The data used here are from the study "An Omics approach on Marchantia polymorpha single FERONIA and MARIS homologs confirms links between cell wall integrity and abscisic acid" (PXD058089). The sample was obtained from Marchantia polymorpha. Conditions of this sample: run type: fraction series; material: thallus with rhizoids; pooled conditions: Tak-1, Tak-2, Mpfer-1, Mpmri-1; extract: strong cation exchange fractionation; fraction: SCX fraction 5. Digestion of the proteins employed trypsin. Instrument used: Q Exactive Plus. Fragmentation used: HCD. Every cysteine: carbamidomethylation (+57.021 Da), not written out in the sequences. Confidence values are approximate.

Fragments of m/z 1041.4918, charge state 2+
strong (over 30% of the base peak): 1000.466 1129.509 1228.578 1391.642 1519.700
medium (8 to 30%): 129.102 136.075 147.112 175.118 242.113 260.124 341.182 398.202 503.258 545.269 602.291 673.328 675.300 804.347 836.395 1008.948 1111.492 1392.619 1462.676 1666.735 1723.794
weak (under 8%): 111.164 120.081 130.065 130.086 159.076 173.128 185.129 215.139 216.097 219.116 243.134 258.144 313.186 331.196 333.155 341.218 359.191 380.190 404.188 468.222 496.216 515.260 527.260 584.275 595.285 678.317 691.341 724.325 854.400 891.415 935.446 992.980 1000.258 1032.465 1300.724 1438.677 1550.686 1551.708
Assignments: 175.118 (y1), 404.188 (y3), 503.258 (y4), 675.300 (y6), 804.347 (y7), 1000.466 (y9), 1129.509 (y10), 1228.578 (y11), 1391.642 (y12), 1462.676 (y13), 1519.700 (y14), 1723.794 (y16), 159.076 (b2), 260.124 (b3), 359.191 (b4), 691.341 (b8), 854.400 (b9), 1111.492 (y10-18), 242.113 (b3-18), 341.182 (b4-18), 398.202 (b5-18), 545.269 (b6-18), 602.291 (b7-18), 673.328 (b8-18), 836.395 (b9-18), 331.196 (a4), 258.144 (internal-TVG), 333.155 (internal-GFGA), 120.081 (Imm-F), 136.075 (Imm-Y)
Best candidate: SATVGFGAYVEPVEGDVNDR
Confidence: 0.99
Not ruled out: -
Modified residues: none | Elemental formula: C90H136N24O33 | Mass error: -0.5 ppm | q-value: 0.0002 | Precursor neutral mass: 2080.969 Da | Order taken from the database: S1-A2, G5-F6, P12-V13, G15-D16, N18-D19